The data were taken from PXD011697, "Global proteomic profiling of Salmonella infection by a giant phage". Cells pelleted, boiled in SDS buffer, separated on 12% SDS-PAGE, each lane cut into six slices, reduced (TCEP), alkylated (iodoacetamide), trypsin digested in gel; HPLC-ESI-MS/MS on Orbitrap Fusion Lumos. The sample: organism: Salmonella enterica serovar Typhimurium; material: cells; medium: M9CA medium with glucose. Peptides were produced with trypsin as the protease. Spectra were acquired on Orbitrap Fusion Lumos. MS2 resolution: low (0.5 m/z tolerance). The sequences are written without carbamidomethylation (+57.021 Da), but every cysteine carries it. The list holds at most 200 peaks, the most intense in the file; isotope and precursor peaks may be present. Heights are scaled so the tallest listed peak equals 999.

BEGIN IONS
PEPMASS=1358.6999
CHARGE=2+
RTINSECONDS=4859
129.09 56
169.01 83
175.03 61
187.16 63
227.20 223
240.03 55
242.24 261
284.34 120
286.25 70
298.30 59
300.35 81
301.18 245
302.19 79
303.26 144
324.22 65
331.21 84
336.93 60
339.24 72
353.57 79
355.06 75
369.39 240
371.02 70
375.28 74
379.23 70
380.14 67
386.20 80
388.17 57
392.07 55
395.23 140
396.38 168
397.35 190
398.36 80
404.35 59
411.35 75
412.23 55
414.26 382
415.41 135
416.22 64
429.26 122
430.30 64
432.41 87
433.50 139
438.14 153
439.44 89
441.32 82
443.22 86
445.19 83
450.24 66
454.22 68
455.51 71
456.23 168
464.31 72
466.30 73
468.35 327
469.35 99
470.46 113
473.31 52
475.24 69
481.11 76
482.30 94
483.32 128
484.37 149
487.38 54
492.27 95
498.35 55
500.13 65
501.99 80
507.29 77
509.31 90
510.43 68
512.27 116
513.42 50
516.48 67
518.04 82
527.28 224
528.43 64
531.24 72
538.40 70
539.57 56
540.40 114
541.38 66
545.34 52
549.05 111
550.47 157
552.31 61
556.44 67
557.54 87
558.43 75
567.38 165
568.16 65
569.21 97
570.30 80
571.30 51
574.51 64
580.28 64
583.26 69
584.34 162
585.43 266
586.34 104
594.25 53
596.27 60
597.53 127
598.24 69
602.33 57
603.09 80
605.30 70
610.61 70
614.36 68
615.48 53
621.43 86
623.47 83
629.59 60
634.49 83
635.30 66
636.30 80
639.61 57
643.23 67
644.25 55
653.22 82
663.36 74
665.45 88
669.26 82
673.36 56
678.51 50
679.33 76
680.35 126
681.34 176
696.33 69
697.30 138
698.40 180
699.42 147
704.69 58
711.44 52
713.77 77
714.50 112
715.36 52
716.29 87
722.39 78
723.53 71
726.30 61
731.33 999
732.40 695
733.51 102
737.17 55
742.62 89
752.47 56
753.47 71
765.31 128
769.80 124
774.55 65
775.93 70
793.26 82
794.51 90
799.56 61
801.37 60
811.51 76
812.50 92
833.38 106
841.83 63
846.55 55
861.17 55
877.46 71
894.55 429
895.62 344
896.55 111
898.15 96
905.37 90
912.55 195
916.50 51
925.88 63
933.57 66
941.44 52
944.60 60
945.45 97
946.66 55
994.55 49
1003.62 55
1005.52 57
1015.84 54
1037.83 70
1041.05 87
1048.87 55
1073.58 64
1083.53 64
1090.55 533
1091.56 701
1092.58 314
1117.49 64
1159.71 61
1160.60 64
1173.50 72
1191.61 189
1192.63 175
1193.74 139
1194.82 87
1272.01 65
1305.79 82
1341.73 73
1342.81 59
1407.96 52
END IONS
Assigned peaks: b2 (242.24), y3 (303.26), a4 (386.20), b4 (414.26), b4 iso1 (415.41), y4 (432.41), b5-H2O (509.31), b5 (527.28), b5 iso1 (528.43), b6-H2O (596.27), b6 (614.36), y6 (634.49), b7-H2O (697.30), b7-NH3 (698.40), y7 (731.33), b8-H2O (794.51), b8 (812.50), y8-NH3 (877.46), y8 (894.55), b9 (941.44), y10-NH3 (1073.58), y10 (1090.55), y11 (1191.61), y11 iso1 (1192.63)
Rank 1: LQGDLSTPELQETLTPVYPTTEGVK (prob. 0.99)
Calculated mass: 2715.3855 Da | Share of listed intensity explained: 22% | Cleavages seen: 13 of 24